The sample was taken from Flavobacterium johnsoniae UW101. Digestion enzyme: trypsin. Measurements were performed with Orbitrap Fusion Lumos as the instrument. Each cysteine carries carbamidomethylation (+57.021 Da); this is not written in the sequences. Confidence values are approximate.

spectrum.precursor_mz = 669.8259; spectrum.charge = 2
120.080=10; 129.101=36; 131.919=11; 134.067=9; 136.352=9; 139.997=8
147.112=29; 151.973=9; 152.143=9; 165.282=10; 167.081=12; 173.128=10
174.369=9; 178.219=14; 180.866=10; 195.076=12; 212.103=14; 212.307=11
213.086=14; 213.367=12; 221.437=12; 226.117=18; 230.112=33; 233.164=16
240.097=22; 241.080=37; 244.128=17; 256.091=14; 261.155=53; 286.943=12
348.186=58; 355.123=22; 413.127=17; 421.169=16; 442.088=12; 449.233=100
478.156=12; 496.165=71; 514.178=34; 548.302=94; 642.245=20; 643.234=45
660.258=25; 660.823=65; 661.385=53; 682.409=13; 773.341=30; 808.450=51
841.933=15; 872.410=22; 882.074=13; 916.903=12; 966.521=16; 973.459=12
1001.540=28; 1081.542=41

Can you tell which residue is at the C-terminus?
K (lysine).

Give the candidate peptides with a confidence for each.
QEDGTFIVTSNK
ID confidence: secure

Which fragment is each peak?
imm. F (120.08) | y1-H2O (129.10) | y1 (147.11) | a2 (230.11) | b2-H2O (240.10) | b2-NH3 (241.08) | y2-NH3 (244.13) | y2 (261.16) | y3 (348.19) | b3-H2O (355.12) | b4-NH3 (413.13) | internal DGTF (421.17) | y4 (449.23) | b5-NH3 (514.18) | y5 (548.30) | b6-H2O (660.26) | parent-H2O^2 (660.82) | y6 (661.39) | b7-H2O (773.34) | y7 (808.45) | b8-H2O (872.41) | y9 (966.52) | b9-H2O (973.46) | y10 (1081.54)

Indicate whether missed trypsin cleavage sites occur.
None.

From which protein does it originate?
Ferredoxin--NADP reductase (Fjoh_1507, A5FJT9), residues 92 to 103.

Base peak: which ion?
The peak at m/z 449.233 comes from y4, that is, the last 4 residues (TSNK), charge 1+.

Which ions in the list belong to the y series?
y1, y2, y3, y4, y5, y6, y7, y9 and y10.